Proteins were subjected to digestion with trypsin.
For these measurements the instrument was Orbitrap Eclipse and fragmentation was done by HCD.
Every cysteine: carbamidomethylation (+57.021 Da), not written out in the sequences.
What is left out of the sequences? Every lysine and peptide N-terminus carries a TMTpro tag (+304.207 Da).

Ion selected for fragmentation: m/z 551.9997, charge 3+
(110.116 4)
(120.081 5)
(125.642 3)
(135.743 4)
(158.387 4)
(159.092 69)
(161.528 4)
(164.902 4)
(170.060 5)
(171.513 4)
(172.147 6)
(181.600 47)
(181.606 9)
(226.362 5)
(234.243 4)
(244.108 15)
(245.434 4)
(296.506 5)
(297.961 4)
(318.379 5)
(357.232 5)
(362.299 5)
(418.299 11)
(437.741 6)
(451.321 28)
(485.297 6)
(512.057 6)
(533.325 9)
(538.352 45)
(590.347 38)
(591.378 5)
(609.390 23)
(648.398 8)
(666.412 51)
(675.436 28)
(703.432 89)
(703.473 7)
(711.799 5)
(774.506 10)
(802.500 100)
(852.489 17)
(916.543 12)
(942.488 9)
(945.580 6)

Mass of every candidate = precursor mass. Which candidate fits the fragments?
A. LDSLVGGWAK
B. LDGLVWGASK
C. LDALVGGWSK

Choose B, LDGLVWGASK. Count the b and y ions that match: 3 for A, 10 for B and 4 for C.

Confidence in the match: 0.99
What each peak is: 802.500 b5 | 703.432 b4 | 159.092 imm W | 666.412 y4 | 538.352 y2 | 590.347 b3 | 675.436 a4 | 451.321 y1 | 609.390 y3 | 852.489 y5 | 244.108 internal WG | 418.299 b1 | 774.506 a5 | 533.325 b2 | 648.398 y4-H2O | 591.378 y3-H2O